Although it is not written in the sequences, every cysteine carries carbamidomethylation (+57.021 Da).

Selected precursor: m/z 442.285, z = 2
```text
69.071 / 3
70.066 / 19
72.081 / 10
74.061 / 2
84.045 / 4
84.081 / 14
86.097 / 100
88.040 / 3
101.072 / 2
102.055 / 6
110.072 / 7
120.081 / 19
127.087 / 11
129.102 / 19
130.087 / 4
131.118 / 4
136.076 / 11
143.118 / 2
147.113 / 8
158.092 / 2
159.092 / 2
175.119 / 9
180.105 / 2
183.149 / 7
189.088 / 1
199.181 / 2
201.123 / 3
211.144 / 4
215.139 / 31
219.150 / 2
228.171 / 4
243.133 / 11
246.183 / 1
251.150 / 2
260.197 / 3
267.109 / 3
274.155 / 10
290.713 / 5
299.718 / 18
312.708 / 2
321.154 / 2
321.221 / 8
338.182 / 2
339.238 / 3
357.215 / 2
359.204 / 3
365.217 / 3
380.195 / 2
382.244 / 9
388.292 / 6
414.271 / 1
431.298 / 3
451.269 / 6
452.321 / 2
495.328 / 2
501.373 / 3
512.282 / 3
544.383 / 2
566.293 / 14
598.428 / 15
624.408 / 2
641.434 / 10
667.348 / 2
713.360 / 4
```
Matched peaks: 86.097 (immonium L/I), 215.139 (a2), 70.066 (immonium P), 129.102 (y1-H2O), 84.081 (immonium K-NH3), 243.133 (b2), 641.434 (y5), 382.244 (internal-PIK(+43.01)), 321.221 (y5^2), 147.113 (y1), 183.149 (internal-PI-CO), 102.055 (immonium E), 211.144 (internal-PI), 130.087 (y1-NH3), 84.045 (immonium E-H2O), 431.298 (y3), 260.197 (y2), 312.708 (y5-NH3^2), 544.383 (y4), 495.328 (internal-PIK(+43.01)L), 624.408 (y5-NH3), 414.271 (y3-NH3)
Candidate: LEPIK(+43.01)LK 75%
Measured neutral mass: 882.555 Da

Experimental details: Material from Dreissena polymorpha was analysed. The protease here was trypsin. MS used: Q Exactive.